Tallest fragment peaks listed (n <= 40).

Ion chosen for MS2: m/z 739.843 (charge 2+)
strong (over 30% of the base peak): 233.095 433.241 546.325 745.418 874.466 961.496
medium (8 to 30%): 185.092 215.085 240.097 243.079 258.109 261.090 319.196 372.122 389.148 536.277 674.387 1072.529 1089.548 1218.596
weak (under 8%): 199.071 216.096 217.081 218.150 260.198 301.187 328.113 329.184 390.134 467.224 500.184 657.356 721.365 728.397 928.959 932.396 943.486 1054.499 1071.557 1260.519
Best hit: EMQ[Deamidated]QSEAQINTAK [firm, 99%]
Modifications: deamidation on Q3 | Theoretical neutral mass: 1477.6719 Da | Bonds covered: 10 of 12 | Precursor neutral mass: 1477.671 Da | Order not shown by the fragments: E1-M2, A12-K13
Matched peaks: y(9) at 961.496; y(7) at 745.418; y(8) at 874.466; y(4) at 433.241; y(5) at 546.325; a(2) at 233.095; y(10)-NH3 at 1072.529; y(11) at 1218.596; b(3)-H2O at 372.122; y(10) at 1089.548; y(6) at 674.387; b(2)-H2O at 243.079; b(2) at 261.090; Q[Deamidated]Q internal at 258.109; y(10)-H2O^2 at 536.277; y(3) at 319.196; MQ[Deamidated]Q internal at 389.148; y(6)-NH3 at 657.356; b(4)-H2O at 500.184; y(9)-H2O at 943.486; y(2) at 218.150; y(10)-H2O at 1071.557; b(3) at 390.134; QS internal at 216.096; SE internal at 217.081; y(7)-NH3 at 728.397; SE-H2O internal at 199.071; y(3)-H2O at 301.187; y(6)-NH3^2 at 329.184

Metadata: The sample derives from Homo sapiens. Conditions of this sample: run type: fraction series; material: cell lysate tryptic digest; method: 2D SCX-RP UHPLC-MS/MS, long gradients; fraction: SCX 10 mM salt step. The digest was prepared with trypsin. Fragmentation was done with HCD.